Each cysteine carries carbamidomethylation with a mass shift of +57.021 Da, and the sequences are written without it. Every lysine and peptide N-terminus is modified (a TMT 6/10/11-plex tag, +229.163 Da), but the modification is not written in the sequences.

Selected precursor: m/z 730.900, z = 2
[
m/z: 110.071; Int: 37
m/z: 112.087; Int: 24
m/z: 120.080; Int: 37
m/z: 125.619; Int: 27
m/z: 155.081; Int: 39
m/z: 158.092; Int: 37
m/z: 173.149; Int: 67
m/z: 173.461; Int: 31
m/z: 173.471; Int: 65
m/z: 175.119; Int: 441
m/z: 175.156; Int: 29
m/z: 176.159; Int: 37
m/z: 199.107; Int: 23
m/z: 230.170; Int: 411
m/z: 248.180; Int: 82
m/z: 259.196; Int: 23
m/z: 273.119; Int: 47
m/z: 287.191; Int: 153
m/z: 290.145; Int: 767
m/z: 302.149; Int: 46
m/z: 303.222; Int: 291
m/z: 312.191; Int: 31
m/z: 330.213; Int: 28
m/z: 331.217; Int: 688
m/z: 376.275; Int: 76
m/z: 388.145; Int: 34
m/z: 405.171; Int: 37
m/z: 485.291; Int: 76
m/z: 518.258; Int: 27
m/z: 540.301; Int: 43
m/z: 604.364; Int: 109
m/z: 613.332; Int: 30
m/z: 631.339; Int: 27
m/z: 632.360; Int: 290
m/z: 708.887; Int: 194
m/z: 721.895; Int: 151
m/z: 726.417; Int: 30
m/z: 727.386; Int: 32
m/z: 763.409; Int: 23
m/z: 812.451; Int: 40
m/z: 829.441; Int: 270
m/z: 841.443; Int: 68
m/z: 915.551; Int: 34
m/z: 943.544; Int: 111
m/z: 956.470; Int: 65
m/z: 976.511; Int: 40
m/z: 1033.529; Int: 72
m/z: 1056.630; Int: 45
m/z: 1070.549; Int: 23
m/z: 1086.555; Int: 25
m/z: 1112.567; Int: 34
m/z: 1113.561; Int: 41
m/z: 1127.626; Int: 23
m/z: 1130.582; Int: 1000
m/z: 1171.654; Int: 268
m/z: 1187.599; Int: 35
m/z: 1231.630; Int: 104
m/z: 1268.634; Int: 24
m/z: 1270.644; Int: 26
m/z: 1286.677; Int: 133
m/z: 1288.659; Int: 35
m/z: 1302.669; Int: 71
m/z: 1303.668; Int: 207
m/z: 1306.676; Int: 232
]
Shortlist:
1. TPGFPTLIDDR (very high)
Modified residues: only the fixed ones; Molecular formula: C63[13C]4H106N15[15N]O20; Intensity explained: 76%; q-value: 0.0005; Source protein: Terpene cyclase/mutase family member (CTHT_0027770, G0S783); Location: 500-510; Organism: Chaetomium thermophilum
Annotated peaks: Imm-R-NH3 at 112.09, Imm-F at 120.08, internal-PG at 155.08, y1-NH3 at 158.09, y1 at 175.12, internal-PT at 199.11, whole tag at 230.17, y2-NH3 at 273.12, y2 at 290.15, internal-PGF at 302.15, a1 at 303.22, internal-PTL at 312.19, b1 at 331.22, y3-NH3 at 388.15, y3 at 405.17, b3 at 485.29, y4 at 518.26, internal-PTLID at 540.30, a4 at 604.36, y5-H2O at 613.33, y5 at 631.34, b4 at 632.36, precursor-H2O^2+ at 721.90, b6-H2O at 812.45, y7 at 829.44, a7 at 915.55, b7 at 943.54, y8 at 976.51, y9 at 1033.53, b8 at 1056.63, y10-H2O at 1112.57, y10-NH3 at 1113.56, y10 at 1130.58, b9 at 1171.65, b10 at 1286.68

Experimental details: The sample was sourced from Thermochaetoides thermophila. The proteins were cleaved with trypsin. The instrument was Q Exactive Plus, and the fragmentation method was HCD.